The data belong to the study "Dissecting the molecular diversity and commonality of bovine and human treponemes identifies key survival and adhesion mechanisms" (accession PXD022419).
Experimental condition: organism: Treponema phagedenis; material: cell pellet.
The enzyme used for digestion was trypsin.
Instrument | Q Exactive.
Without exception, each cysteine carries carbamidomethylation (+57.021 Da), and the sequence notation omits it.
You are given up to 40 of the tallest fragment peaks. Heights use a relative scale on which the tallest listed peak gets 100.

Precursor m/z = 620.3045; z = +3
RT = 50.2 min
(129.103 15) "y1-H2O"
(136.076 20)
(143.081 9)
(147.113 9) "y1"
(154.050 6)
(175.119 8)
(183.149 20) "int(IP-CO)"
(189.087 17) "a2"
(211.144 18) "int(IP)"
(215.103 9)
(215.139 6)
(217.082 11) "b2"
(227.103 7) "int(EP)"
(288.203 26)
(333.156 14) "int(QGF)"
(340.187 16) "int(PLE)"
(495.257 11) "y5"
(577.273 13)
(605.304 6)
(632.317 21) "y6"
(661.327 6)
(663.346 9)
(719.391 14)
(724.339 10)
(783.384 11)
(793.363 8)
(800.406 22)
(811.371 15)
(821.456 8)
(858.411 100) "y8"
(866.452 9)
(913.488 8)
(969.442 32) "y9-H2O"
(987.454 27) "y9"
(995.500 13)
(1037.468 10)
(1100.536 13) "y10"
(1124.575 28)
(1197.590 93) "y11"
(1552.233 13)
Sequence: SEQGFIPLEPEHGSFGK - 99%
Modifications: none | Intensity explained: 60% | Cleavages seen: 8 of 16 | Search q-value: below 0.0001 | Protein: META domain-containing protein (FUT82_14240, A0A0B7GWS9) | Position in protein: 54-70